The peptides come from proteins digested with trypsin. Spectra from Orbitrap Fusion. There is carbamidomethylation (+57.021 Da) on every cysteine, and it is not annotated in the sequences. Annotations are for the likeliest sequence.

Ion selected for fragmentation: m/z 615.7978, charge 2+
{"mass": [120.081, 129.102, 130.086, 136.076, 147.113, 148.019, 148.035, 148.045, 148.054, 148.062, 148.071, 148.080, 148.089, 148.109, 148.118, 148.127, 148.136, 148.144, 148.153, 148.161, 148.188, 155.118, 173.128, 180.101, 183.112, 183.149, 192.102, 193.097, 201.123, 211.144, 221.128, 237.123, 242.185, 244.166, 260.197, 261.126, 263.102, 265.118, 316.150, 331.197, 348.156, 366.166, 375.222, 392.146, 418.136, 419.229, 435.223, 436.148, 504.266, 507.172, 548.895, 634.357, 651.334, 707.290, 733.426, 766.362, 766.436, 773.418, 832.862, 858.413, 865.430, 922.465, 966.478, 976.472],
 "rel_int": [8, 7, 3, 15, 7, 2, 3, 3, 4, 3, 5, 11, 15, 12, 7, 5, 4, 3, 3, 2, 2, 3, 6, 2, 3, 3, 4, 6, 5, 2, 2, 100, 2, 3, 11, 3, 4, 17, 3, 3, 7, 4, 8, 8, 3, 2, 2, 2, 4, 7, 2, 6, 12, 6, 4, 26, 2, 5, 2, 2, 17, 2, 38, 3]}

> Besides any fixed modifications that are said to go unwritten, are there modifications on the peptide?
The answer is no.

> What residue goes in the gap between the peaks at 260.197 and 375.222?
The gap comes to 115.025. The residue that fits is aspartate (D), residue mass 115.027.

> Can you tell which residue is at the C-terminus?
Lysine, K.

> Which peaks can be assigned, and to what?
147.113,y1 +K
260.197,y2 +L
375.222,y3 +D
504.266,y4 +E
651.334,y5 +F
766.362,y6 +D
865.430,y7 +V
966.478,y8 +T
265.118,b2 +TY
366.166,b3 +T
129.102,y1-18
130.086,y1-17
242.185,y2-18
348.156,b3-18
237.123,a2
173.128,internal TV-28
183.112,internal TV-18
201.123,internal TV
263.102,internal DF
316.150,internal TVD
392.146,internal DFE
507.172,internal DFED
120.081,Imm-F
136.076,Imm-Y

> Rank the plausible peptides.
TYTVDFEDLK [99%]

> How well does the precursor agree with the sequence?
From the calculated m/z, 615.7981, an error of -0.4 ppm follows.

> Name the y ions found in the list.
y1, y2, y3, y4, y5, y6, y7 and y8.

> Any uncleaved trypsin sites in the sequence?
Count: 0.

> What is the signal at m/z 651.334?
The peak at m/z 651.334 is the ion y5, which here means the last 5 residues (FEDLK), charge 1+.